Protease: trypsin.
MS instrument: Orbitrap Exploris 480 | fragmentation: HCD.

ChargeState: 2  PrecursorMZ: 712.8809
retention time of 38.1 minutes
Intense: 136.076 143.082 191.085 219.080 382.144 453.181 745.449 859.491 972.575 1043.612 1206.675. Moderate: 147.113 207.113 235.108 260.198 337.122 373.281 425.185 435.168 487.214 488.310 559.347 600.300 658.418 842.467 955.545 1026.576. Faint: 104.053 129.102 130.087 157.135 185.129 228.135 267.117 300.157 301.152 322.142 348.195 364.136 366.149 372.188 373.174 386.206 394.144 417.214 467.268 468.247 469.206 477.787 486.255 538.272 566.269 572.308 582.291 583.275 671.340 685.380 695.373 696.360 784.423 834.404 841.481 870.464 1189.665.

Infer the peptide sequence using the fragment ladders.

Since the precursor at m/z 712.8809 has charge 2+, its neutral mass is 1423.747 Da.

y series, reading in from the C-terminus, initial value water plus a proton (19.018):
y1 147.113: +128.095 = K
y2 260.198: +113.085 = L/I
y3 373.281: +113.083 = L/I
y4 488.310: +115.029 = D
y5 559.347: +71.037 = A
y6 658.418: +99.071 = V
y7 745.449: +87.031 = S
y8 859.491: +114.042 = N
y9 972.575: +113.084 = L/I
y10 1043.612: +71.037 = A
y11 1206.675: +163.063 = Y
Between the last y ion and the whole peptide (MH+): 218.08 = a gap that could be A + M(+15.99), or M + S

Reading the b ions from the N-terminus, with a proton (1.007) as the start:
b2 219.080: +218.073 = a gap that could be A + M(+15.99), or M + S
b3 382.144: +163.064 = Y
b4 453.181: +71.037 = A
b5 566.269: +113.088 = L/I

The steps fix [218.073 Da]YALNSVADLLK, where a mass stands for residues that they leave open. Mass does not tell L from I, so L stands for either.

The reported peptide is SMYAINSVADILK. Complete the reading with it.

218.073: SM, 218.073 by calculation
The whole peptide comes to 1423.738 Da, against 1423.747 measured.

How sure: confident, 99%
Peak assignments:
Imm-M	104.053
y1-H2O	129.102
y1-NH3	130.087
Imm-Y	136.076
y1	147.113
internal AI-CO	157.135
internal AI	185.129
a2	191.085
internal YA-CO	207.113
b2	219.080
internal IN	228.135
internal YA	235.108
y2	260.198
internal ADI	300.157
internal NSV	301.152
internal YAI	348.195
b3-H2O	364.136
internal MYA	366.149
internal NSVA	372.188
internal SVAD	373.174
y3	373.281
b3	382.144
internal AINS	386.206
a4	425.185
b4-H2O	435.168
b4	453.181
y9-H2O^2	477.787
y4	488.310
a5	538.272
y5	559.347
b5	566.269
y6	658.418
y7	745.449
y8-H2O	841.481
y8-NH3	842.467
y8	859.491
y9-NH3	955.545
y9	972.575
y10	1043.612
y11	1206.675